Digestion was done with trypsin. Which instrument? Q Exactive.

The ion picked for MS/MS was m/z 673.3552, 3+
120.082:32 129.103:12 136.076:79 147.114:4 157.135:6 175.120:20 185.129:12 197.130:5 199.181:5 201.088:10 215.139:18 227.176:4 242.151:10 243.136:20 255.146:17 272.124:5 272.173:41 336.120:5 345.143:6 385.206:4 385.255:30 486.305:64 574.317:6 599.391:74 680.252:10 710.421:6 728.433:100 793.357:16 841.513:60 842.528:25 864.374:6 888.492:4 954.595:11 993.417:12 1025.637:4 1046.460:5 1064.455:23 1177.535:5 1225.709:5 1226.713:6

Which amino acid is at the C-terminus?
It is arginine (R).

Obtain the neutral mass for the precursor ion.
The m/z less the proton mass (1.00728), all multiplied by 3, is 2017.044 Da.

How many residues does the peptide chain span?
Residue count: 18.

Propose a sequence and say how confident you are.
DGYSEQIAEALLEITLPR (prob. 99%)

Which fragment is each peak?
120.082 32 n/a
129.103 12 n/a
136.076 79 Imm-Y
147.114 4 n/a
157.135 6 internal IA-CO
175.120 20 y1
185.129 12 internal IA
197.130 5 internal IT-H2O
199.181 5 internal LL-CO
201.088 10 internal AE
215.139 18 internal IT
227.176 4 internal LL
242.151 10 internal QI
243.136 20 internal LE
255.146 17 y2-NH3
272.124 5 internal AEA
272.173 41 y2
336.120 5 b3
345.143 6 internal SEQ
385.206 4 internal IAEA
385.255 30 y3
486.305 64 y4
574.317 6 n/a
599.391 74 y5
680.252 10 b6
710.421 6 y6-H2O
728.433 100 y6
793.357 16 n/a
841.513 60 y7
842.528 25 n/a
864.374 6 b8
888.492 4 n/a
954.595 11 y8
993.417 12 b9
1025.637 4 y9
1046.460 5 b10-H2O
1064.455 23 b10
1177.535 5 b11
1225.709 5 y11
1226.713 6 y11 iso1

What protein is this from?
Glycine--tRNA ligase, chloroplastic/mitochondrial 2 (EDD1, Q8L785), residues 800 to 817 (other genes whose proteins hold it: 4).

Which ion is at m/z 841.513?
The ion y7 gives the peak at m/z 841.513; it corresponds to the last 7 residues (LEITLPR), charge 1+.